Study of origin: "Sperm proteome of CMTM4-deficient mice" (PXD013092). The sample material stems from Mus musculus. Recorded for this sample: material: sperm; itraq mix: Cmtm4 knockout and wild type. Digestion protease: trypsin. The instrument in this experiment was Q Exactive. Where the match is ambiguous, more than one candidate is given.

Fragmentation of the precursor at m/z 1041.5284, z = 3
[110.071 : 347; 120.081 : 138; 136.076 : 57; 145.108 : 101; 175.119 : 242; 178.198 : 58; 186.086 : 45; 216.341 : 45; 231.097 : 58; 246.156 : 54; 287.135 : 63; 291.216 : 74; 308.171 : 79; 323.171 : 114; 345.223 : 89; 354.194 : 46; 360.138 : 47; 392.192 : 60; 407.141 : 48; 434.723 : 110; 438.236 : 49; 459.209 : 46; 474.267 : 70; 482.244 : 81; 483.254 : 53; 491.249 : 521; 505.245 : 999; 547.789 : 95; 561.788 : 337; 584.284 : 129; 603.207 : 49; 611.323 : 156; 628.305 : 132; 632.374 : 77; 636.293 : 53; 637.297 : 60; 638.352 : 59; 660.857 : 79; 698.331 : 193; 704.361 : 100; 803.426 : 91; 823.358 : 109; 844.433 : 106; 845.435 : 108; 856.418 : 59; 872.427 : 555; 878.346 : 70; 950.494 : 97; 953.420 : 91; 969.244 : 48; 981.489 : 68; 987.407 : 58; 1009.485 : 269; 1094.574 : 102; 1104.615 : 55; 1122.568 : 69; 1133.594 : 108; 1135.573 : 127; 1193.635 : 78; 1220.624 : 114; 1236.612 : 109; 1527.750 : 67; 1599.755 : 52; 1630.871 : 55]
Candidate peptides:
- (+42.01)-ATEQRPFHLVVFGASGFTGQFVTEEVAR - 99%
Calculated mass: 3121.5621 Da | Mass error: +0.4 ppm | Intensity explained: 61% | Bonds covered: 16 of 27 | Protein's organism: Mus musculus | Neutral mass: 3121.563 Da | Order not shown by the fragments: A1-R5, P6-F7, F12-A14, S15-F17, G19-Q20, T23-E24
Ions assigned: [(505.245, "b8^2"), (872.427, "b7"), (110.071, "imm. H"), (561.788, "b9^2"), (1009.485, "b8"), (175.119, "y1"), (611.323, "b10^2"), (120.081, "imm. F"), (628.305, "b5"), (1135.573, "y10"), (1236.612, "y11"), (845.435, "a7 iso1"), (844.433, "a7"), (1094.574, "a9"), (704.361, "y6"), (950.494, "y8"), (803.426, "y7"), (345.223, "y3"), (660.857, "b11^2"), (474.267, "y4"), (1122.568, "b9"), (981.489, "a8"), (1527.750, "y14"), (287.135, "int. TGQ"), (231.097, "int. TE"), (246.156, "y2"), (360.138, "int. TEE"), (459.209, "int. VTEE"), (186.086, "int. GQ")]